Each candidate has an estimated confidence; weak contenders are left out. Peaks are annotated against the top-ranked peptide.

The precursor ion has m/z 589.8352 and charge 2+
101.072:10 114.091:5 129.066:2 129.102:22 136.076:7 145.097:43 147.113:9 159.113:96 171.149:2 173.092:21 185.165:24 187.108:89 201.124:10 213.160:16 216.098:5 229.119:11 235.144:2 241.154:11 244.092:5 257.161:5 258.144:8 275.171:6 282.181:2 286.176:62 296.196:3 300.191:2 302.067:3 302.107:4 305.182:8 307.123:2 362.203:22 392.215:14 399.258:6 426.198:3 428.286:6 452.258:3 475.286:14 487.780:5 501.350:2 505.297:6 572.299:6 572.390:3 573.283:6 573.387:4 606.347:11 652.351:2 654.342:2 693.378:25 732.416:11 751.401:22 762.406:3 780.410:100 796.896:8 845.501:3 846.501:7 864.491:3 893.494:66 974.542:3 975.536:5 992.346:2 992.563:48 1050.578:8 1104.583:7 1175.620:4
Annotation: y1+ +K 147.11, y3+ +SA 305.18, y4+ +S 392.22, y5+ +L 505.30, y6+ +T 606.35, y7+ +S 693.38, y8+ +S 780.41, y9+ +L 893.49, y10+ +V 992.56, b2+ +SV 187.11, b3+ +V 286.18, b4+ +L 399.26, y1-H2O+ 129.10, y2-NH3+ 201.12, y8-H2O+ 762.41, y10-NH3+ 975.54, y10-H2O++ 487.78, a2+ 159.11, internal-VL-CO 185.17, internal-VL 213.16, internal-VLS-H2O 282.18, internal-VLS 300.19
Call: SVVLSSTLSSAK (0.99)
PTMs: none
Molecular formula: C50H91N13O19
Error: +0.4 ppm
Share of listed intensity explained: 67%
Bond coverage: 9 of 11
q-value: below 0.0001
Protein match: Proline iminopeptidase (BSQ49_00190, A0A3Q8CL13)
Position in protein: 128-139
Organism: Liquorilactobacillus hordei
Observed mass: 1177.656 Da
Likely co-fragmented peptide: TASSDQAEEIC[Carbamidomethyl]AVVRK, 3+, precursor 588.62. Ions: b2+ 173.09, y4+ 501.35, y5+ 572.39, y6+ 732.42, y7+ 845.50, y8+ 974.54

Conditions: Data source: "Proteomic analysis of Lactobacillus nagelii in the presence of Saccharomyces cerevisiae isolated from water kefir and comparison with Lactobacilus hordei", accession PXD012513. Experimental condition: organism: Liquorilactobacillus hordei; strain: TMW 1.1822; material: whole culture cells; treatment: none (single culture); time: 10 hour; medium: water kefir medium. Proteins were subjected to digestion with trypsin. Instrument: Q Exactive HF (fragmentation by HCD).